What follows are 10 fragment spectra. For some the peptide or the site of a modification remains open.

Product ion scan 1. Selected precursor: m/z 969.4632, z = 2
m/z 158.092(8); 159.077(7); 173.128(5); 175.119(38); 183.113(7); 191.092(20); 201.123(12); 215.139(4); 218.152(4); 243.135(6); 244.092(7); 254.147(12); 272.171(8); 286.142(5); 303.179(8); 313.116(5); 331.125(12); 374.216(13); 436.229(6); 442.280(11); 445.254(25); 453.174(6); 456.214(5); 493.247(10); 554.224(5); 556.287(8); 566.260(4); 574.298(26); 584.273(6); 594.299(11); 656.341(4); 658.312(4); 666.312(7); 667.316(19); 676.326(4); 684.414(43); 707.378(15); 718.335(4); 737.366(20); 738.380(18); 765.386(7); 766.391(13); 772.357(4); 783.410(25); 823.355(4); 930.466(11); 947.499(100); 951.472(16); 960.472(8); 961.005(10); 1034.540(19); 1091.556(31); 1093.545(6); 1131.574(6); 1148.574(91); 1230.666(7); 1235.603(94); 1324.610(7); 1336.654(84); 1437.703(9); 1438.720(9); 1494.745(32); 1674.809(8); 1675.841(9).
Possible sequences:
1. LSAGN(+0.98)GTTSGGSPLYEAAQR - highly likely, 90%
Precursor mass error: -0.4 ppm; Backbone bonds with an ion: 14 of 19
Peaks accounted for:
- y8, 947.50
- y12, 1235.60
- y11, 1148.57
- y13, 1336.65
- y1, 175.12
- y10, 1091.56
- y5, 574.30
- y4, 445.25
- y6, 737.37
- y9, 1034.54
- y3, 374.22
- b3-H2O, 254.15
- b2, 201.12
- internal-SAGN(+0.98), 331.13
- y8-NH3, 930.47
- y14, 1437.70
- y5-H2O, 556.29
- precursor-H2O^2, 960.47
- y1-NH3, 158.09
- y2, 303.18
- internal-AGN(+0.98), 244.09
- b2-H2O, 183.11
- internal-SA, 159.08
- b7-H2O, 584.27
- a2, 173.13
- b9-H2O, 772.36

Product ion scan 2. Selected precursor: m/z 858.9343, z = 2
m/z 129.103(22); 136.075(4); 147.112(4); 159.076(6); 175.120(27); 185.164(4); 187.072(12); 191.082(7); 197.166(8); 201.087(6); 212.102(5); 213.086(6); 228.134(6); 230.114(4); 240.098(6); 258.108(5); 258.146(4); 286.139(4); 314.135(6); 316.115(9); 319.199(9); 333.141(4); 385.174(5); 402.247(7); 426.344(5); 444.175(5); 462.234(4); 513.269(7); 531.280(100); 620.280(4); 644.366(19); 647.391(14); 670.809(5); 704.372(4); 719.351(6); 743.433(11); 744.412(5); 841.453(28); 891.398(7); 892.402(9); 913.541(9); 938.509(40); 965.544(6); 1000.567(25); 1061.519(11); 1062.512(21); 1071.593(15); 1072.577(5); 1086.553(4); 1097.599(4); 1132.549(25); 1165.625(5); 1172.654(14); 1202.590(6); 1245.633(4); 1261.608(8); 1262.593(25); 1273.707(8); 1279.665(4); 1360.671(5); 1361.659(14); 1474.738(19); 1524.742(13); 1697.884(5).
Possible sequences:
1. DAEQTTASGLVIPDTAK - almost certain, 99%
Precursor mass error: -2.2 ppm; Backbone bonds with an ion: 11 of 16; Specificity: one end was not made by the enzyme
Peaks accounted for:
- y5, 531.28
- y10, 1000.57
- y1-H2O, 129.10
- y6, 644.37
- y12, 1172.65
- b2, 187.07
- y7, 743.43
- y3, 319.20
- b3, 316.12
- y9, 913.54
- y13, 1273.71
- y5-H2O, 513.27
- internal-PDT, 314.14
- a2, 159.08
- b4, 444.18
- internal-PDTA, 385.17
- y1, 147.11
- internal-SGL, 258.15

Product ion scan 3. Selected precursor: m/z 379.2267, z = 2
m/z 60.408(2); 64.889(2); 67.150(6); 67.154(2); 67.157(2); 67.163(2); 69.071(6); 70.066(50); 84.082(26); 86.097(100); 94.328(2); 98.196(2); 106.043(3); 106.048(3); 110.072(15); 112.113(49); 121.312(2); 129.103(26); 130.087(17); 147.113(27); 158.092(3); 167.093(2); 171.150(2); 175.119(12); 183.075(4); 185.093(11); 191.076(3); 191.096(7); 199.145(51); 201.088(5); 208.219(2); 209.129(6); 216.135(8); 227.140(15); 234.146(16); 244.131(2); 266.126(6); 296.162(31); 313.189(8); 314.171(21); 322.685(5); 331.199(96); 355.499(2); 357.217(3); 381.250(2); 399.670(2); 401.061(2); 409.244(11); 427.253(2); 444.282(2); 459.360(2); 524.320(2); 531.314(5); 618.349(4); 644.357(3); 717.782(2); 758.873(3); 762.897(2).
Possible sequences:
1. (+26.02)-ISSIPSK - highly likely, 90%
Precursor mass error: +0.9 ppm; Backbone bonds with an ion: 6 of 6
Peaks accounted for:
- immonium L/I, 86.10
- y3, 331.20
- a2, 199.15
- immonium P, 70.07
- a1, 112.11
- b3-H2O, 296.16
- y1, 147.11
- y1-H2O, 129.10
- immonium K-NH3, 84.08
- b3, 314.17
- y1-NH3, 130.09
- y2, 234.15
- b2, 227.14
- internal-PS, 185.09
- b4-H2O, 409.24
- y3-H2O, 313.19
- y2-H2O, 216.14
- b2-H2O, 209.13
- y5, 531.31
- y6, 618.35
- b4, 427.25
- y4, 444.28

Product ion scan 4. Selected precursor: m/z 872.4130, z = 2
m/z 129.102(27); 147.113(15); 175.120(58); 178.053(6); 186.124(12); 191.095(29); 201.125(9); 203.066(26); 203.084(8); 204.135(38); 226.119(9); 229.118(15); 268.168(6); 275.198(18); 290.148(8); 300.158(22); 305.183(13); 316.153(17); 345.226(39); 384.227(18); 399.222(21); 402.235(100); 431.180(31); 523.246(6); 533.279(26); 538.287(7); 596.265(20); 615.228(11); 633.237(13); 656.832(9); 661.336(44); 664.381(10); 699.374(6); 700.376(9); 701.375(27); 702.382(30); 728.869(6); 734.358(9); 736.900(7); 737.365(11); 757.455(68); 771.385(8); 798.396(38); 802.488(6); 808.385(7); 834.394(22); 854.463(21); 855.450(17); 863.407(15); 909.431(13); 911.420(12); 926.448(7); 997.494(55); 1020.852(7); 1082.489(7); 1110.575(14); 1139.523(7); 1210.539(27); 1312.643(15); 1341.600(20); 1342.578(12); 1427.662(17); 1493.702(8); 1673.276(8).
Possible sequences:
1. SDLDSDIAQHGAMPTGK selected as M+1 - highly likely, 90%
Backbone bonds with an ion: 13 of 16
Peaks accounted for:
- y4, 402.24
- y10, 997.49
- y7, 661.34
- y2, 204.14
- y8, 798.40
- b4, 431.18
- y1-H2O, 129.10
- b12, 1210.54
- b2, 203.07
- y5, 533.28
- internal-DIA, 300.16
- b13, 1341.60
- y4-H2O, 384.23
- y14, 1427.66
- b3, 316.15
- y1, 147.11
- internal-DL, 229.12
- precursor-NH3^2, 863.41
- y13, 1312.64
- y11, 1110.58
- b6, 633.24
- y9-NH3, 909.43
- y3, 305.18
- y2-H2O, 186.12
- b6-H2O, 615.23
- y13^2, 656.83
- internal-DL-CO, 201.13
- internal-AM, 203.08
- y9, 926.45
- b10, 1082.49

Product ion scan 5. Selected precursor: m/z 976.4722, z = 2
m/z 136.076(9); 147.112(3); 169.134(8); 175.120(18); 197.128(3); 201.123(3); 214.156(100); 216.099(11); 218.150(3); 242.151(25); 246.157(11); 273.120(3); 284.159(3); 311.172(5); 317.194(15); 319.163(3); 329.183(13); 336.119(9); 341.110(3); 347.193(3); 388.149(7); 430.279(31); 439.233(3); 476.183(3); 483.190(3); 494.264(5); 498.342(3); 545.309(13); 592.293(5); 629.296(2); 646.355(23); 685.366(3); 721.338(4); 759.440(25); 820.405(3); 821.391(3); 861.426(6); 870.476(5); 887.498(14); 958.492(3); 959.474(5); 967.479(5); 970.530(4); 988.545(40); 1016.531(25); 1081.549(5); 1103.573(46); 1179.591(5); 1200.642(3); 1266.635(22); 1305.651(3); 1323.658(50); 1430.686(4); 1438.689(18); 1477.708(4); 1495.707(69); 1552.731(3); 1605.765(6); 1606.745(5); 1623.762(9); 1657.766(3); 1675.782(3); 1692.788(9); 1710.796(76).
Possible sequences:
1. (+57.02)-AISQGDGYDTQLTDLAAR - about even, 60%
2. another sequence or form - about even, 40%
Peaks accounted for:
- a2, 214.16
- y16, 1710.80
- y14, 1495.71
- y12, 1323.66
- y10, 1103.57
- y9, 988.55
- y4, 430.28
- y7, 759.44
- b2, 242.15
- y6, 646.36
- y11, 1266.64
- y1, 175.12
- y13, 1438.69
- y3, 317.19
- y8, 887.50
- b3, 329.18
- y5, 545.31
- internal-SQ, 216.10
- y2, 246.16
- y16-H2O, 1692.79
- y15, 1623.76
- immonium Y, 136.08
- internal-DGY, 336.12
- internal-SQGD, 388.15
- y15-H2O, 1605.77
- b3-H2O, 311.17
- y15-NH3, 1606.75
- y8-NH3, 870.48
- y9-H2O, 970.53
- y14-H2O, 1477.71
- internal-IS, 201.12
- internal-SQG, 273.12
- y12-H2O, 1305.65
- b4-H2O, 439.23
- b6, 629.30

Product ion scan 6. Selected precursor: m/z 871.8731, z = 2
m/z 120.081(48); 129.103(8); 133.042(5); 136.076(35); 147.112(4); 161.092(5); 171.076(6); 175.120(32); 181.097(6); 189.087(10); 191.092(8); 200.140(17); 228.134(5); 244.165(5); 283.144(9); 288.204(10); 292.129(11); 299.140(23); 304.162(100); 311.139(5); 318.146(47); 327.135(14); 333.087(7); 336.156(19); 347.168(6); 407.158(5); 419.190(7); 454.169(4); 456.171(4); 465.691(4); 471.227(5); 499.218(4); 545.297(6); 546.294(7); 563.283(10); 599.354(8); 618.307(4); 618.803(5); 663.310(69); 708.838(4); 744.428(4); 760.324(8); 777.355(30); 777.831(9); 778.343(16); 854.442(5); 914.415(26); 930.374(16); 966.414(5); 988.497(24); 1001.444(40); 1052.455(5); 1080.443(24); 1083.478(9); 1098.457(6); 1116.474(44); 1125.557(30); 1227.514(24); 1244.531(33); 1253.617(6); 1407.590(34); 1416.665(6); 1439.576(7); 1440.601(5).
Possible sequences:
1. STFYQDSHNPFDER - almost certain, 99%
Precursor mass error: -0.9 ppm; Backbone bonds with an ion: 11 of 13; Specificity: one end was not made by the enzyme
Peaks accounted for:
- y2, 304.16
- y5, 663.31
- immonium F, 120.08
- b3-H2O, 318.15
- y9, 1116.47
- y8, 1001.44
- immonium Y, 136.08
- y11, 1407.59
- y10, 1244.53
- y1, 175.12
- y6, 777.36
- y7, 914.42
- y10-NH3, 1227.51
- b9, 1080.44
- b3, 336.16
- internal-YQ, 292.13
- b2, 189.09
- y12^2, 777.83
- internal-FY-CO, 283.14
- y6-NH3, 760.32
- b12, 1439.58
- y3, 419.19
- y9-H2O, 1098.46
- b2-H2O, 171.08
- internal-YQD, 407.16
- a4, 471.23
- a2, 161.09
- internal-FY, 311.14
- internal-DSHN, 454.17
- b4, 499.22

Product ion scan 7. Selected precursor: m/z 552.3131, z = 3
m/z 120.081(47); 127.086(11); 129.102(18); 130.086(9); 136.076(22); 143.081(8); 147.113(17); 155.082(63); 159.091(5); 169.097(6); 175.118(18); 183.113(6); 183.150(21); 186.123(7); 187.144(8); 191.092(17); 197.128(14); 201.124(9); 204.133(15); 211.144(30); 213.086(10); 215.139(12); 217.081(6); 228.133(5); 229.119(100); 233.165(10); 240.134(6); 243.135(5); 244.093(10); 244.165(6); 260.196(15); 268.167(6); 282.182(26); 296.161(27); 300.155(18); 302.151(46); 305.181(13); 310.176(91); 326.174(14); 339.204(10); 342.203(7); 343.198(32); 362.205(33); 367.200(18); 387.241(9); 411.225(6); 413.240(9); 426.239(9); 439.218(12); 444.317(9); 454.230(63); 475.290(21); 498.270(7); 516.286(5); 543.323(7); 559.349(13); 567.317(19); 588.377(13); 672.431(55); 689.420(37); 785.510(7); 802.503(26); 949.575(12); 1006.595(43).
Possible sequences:
1. (+26.02)-IADQISDTILDALLK - highly likely, 90%
Precursor mass error: -0.9 ppm; Backbone bonds with an ion: 11 of 14
Peaks accounted for:
- b4, 454.23
- y6, 672.43
- b2, 211.14
- a2, 183.15
- b5, 567.32
- y1-H2O, 129.10
- internal-LDA, 300.16
- y1, 147.11
- y2, 260.20
- b3, 326.17
- y5, 559.35
- y1-NH3, 130.09
- y4, 444.32
- internal-ILDA, 413.24
- y3^2, 187.14
- y7, 785.51
- internal-ILD, 342.20

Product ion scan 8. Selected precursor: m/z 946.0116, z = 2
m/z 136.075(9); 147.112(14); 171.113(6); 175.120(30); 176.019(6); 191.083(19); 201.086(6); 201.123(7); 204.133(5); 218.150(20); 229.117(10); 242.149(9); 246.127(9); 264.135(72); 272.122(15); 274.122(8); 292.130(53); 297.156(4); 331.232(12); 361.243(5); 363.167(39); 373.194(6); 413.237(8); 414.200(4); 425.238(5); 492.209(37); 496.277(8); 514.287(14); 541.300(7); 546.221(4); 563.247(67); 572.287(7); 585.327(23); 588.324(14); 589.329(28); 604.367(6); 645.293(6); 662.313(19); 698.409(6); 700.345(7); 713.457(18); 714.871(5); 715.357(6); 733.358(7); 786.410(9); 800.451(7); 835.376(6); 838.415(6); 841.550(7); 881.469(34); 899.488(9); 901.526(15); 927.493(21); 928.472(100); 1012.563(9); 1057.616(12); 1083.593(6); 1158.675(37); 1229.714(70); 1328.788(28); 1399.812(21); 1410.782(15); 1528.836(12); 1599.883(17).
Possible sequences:
1. (+57.02)-AYAEAVATTDKPTAIIAK - more likely than not, 70%
2. another sequence or form - less likely, 30%
Peaks accounted for:
- a2, 264.14
- y12, 1229.71
- b5, 563.25
- b2, 292.13
- b3, 363.17
- b4, 492.21
- y11, 1158.68
- y13, 1328.79
- y14, 1399.81
- y2, 218.15
- b6, 662.31
- y7, 713.46
- y16, 1599.88
- internal-AEA, 272.12
- y1, 147.11
- y15, 1528.84
- y10, 1057.62
- y3, 331.23
- immonium Y, 136.08
- internal-AVA, 242.15
- b2-H2O, 274.12
- b7, 733.36
- y2-NH3, 201.12
- y8, 841.55
- y16^2, 800.45
- internal-AV, 171.11
- internal-AE, 201.09
- b14-H2O^2, 715.36

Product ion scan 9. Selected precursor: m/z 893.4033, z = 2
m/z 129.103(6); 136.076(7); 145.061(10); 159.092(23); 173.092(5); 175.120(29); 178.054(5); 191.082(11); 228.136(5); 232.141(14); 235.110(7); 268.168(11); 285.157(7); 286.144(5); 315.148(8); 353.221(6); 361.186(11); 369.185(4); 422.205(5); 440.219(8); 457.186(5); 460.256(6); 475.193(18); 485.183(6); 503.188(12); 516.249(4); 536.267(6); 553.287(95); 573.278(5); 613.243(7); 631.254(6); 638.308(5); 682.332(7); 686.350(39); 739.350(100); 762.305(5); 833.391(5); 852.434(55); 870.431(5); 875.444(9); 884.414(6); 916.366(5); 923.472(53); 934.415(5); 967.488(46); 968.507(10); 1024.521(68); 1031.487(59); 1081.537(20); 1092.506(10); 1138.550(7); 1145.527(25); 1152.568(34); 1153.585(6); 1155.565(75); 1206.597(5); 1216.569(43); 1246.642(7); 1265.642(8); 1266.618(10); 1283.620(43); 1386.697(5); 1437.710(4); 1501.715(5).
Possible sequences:
1. SGN(+0.98)GWQMTAIGEPSHGR - highly likely, 90%
Precursor mass error: +1.1 ppm; Backbone bonds with an ion: 11 of 16
Peaks accounted for:
- y7, 739.35
- y5, 553.29
- y11, 1155.57
- y10, 1024.52
- y8, 852.43
- y9, 923.47
- y12, 1283.62
- y1, 175.12
- immonium W, 159.09
- a5, 475.19
- y2, 232.14
- b5, 503.19
- b2, 145.06
- internal-WQ, 315.15
- b6-H2O, 613.24
- y6, 682.33
- b6, 631.25
- b5-H2O, 485.18
- b9-H2O, 916.37
- internal-TA, 173.09

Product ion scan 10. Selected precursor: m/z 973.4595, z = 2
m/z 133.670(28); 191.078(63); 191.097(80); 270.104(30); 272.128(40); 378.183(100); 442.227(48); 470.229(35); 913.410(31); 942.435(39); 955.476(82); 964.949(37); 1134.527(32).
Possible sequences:
1. TPDGVQNVNADDKNVC(+57.02)AK selected as M+1 - about even, 60%
2. another sequence or form - about even, 40%
Peaks accounted for:
- y3, 378.18
- a5, 442.23
- b5, 470.23
- y10, 1134.53

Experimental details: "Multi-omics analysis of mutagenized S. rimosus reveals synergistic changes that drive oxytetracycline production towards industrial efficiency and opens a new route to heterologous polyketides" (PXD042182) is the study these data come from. Source species: Streptomyces rimosus subsp. rimosus. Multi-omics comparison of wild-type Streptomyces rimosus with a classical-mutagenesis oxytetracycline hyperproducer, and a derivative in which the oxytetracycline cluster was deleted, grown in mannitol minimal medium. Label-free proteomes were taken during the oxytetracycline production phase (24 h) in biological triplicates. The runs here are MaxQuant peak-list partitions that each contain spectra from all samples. The protease used was trypsin. The mass spectrometer was Q Exactive HF. The peak lists were processed by MaxQuant, which moves fragments of known charge to their 1+ m/z.